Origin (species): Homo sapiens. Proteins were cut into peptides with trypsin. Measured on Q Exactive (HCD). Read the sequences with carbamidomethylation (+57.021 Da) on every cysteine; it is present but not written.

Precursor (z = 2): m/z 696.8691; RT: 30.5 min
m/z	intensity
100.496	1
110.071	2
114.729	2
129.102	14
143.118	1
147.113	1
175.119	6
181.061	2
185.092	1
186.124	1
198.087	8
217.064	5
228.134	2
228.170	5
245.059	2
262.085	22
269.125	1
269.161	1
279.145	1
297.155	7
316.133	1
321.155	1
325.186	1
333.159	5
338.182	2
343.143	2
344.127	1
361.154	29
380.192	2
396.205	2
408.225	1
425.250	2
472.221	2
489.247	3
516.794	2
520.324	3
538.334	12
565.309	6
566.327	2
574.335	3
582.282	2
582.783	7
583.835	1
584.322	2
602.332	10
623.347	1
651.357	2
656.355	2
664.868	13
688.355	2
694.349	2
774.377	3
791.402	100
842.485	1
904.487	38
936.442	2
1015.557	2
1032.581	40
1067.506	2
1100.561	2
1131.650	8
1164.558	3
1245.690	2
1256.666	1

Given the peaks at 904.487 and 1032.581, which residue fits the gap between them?
The residue mass of lysine (K) is 128.095, which matches the gap of 128.094.

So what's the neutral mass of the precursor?
1391.724 Da, calculated as (m/z − 1.00728) × 2.

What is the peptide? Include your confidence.
1. M[+15.9949]NVKIPENIYR, confident

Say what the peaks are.
y1 = 175.12, y2 = 338.18, y4 = 565.31, y5 = 694.35, y6 = 791.40, y6^2 = 396.21, y7 = 904.49, y8 = 1032.58, y8^2 = 516.79, y9 = 1131.65, y9^2 = 566.33, y10 = 1245.69, y10^2 = 623.35, b2 = 262.09, b3 = 361.15, b4 = 489.25, b5 = 602.33, y2-NH3 = 321.16, y6-NH3 = 774.38, y8-NH3 = 1015.56, b2-CH4SO = 198.09, b2-NH3 = 245.06, b3-CH4SO = 297.16, b3-H2O = 343.14, b3-NH3 = 344.13, b4-CH4SO = 425.25, b4-NH3 = 472.22, b5-CH4SO = 538.33, b5-H2O = 584.32, a3 = 333.16, a5 = 574.34, p-CH4SO^2 = 664.87, p-NH3^2 = 688.36, int(NI) = 228.13, int(VK) = 228.17

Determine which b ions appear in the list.
b2, b3, b4 and b5.